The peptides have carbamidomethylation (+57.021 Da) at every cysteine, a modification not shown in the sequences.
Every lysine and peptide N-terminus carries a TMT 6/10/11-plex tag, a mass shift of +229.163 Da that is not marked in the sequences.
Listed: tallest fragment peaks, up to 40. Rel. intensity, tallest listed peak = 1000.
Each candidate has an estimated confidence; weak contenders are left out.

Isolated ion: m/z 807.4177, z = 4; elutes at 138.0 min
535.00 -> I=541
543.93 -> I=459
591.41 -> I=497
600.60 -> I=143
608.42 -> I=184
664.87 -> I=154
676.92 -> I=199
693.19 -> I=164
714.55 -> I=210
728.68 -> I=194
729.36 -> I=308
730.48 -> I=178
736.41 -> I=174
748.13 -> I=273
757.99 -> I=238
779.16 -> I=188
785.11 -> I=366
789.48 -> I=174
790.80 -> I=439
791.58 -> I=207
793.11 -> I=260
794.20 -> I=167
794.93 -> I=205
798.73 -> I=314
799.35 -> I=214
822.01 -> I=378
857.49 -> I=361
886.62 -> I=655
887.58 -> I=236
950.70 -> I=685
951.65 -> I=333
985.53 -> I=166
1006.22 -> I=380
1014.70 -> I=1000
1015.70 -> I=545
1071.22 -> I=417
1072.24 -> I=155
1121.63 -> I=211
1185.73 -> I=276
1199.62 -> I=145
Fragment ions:
m/z 1014.70: y18++
m/z 950.70: y17++
m/z 886.62: y16++
m/z 591.41: y16+++
m/z 790.80: y21+++
m/z 1071.22: y19++
m/z 822.01: y15++
m/z 857.49: b5+
m/z 729.36: b4+
m/z 1185.73: y21++
m/z 748.13: y20+++
m/z 793.11: b11++
m/z 757.99: y14++
m/z 1121.63: y20++
m/z 714.55: y13++ or y19+++
m/z 676.92: y18+++
m/z 608.42: y11++
m/z 730.48: b4+ 13C
m/z 985.53: b6+
m/z 1199.62: b8+
Top hit: EQELQQTLQQEQSVLDQLRGEAEAAR, fairly confident, 90%
PTMs: only the fixed ones
Chemical formula: C131[13C]4H225N40[15N]O50
Monoisotopic mass: 3225.6429 Da
Explained intensity: 57%
From protein: Plectin (PLEC, Q15149)
Species: Homo sapiens
Residues whose order the peaks leave open: E1-L4, S13-L15, D16-R26

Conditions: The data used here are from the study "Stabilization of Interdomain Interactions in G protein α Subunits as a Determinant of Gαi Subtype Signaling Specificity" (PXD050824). The sample analysed here came from Homo sapiens. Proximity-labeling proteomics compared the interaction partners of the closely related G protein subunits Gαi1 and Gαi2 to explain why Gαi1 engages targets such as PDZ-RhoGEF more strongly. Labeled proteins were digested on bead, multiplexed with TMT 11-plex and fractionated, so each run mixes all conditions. Peptides were produced with trypsin as the protease. Mass spectrometer Orbitrap Fusion, fragmentation CID. Low-resolution MS/MS; allow 0.5 m/z on fragment masses.